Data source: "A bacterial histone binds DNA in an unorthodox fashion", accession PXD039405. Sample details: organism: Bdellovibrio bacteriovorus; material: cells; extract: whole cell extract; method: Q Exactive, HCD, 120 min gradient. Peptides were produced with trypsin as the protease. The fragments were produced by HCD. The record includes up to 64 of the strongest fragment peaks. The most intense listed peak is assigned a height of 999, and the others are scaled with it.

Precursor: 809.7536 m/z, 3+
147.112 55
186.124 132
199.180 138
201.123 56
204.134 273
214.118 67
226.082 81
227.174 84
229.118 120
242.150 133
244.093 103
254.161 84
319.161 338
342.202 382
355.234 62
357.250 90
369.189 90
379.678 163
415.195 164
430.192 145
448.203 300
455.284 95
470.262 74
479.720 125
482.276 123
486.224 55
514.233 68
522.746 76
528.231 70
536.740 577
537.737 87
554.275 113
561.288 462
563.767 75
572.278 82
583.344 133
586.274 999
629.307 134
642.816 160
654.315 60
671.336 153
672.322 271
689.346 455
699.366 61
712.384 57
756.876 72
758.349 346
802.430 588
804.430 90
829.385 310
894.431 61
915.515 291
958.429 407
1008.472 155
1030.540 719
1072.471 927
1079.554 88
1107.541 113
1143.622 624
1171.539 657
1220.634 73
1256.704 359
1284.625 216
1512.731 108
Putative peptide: RPDIM[Oxidation]EAENVLLDLIQLEDGK (confidence 99%)
PTMs: oxidation on M5
Chemical formula: C104H175N27O37S
Calculated monoisotopic mass: 2426.2363 Da
Precursor mass error: +1.1 ppm
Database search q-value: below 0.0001
Protein: Tail-specific protease (B9G79_13740, A0A1Z3NAS6)
Location: 641-661
Assigned peaks: y1 = 147.112 | y2-18 = 186.124 | internal LL-28 = 199.180 | internal DI-28 = 201.123 | y2 = 204.134 | internal NV = 214.118 | internal EN-18 = 226.082 | internal LL = 227.174 | internal DI = 229.118 | internal IQ = 242.150 | internal EN = 244.093 | b2 = 254.161 | y3 = 319.161 | internal LLD = 342.202 | internal LIQ = 355.234 | b3 = 369.189 | b6^2+ = 379.678 | b7^2+ = 415.195 | y4-18 = 430.192 | y4 = 448.203 | internal LLDL = 455.284 | internal DLIQ = 470.262 | b8^2+ = 479.720 | b4 = 482.276 | b9-17^2+ = 528.231 | b9^2+ = 536.740 | y5 = 561.288 | b10^2+ = 586.274 | b5 = 629.307 | b11^2+ = 642.816 | y6-18 = 671.336 | y6-17 = 672.322 | y6 = 689.346 | b13^2+ = 756.876 | b6 = 758.349 | y7 = 802.430 | b7 = 829.385 | b8-64 = 894.431 | y8 = 915.515 | b8 = 958.429 | b9-64 = 1008.472 | y9 = 1030.540 | b9 = 1072.471 | b10-64 = 1107.541 | y10 = 1143.622 | b10 = 1171.539 | b11-64 = 1220.634 | y11 = 1256.704 | b11 = 1284.625 | b13 = 1512.731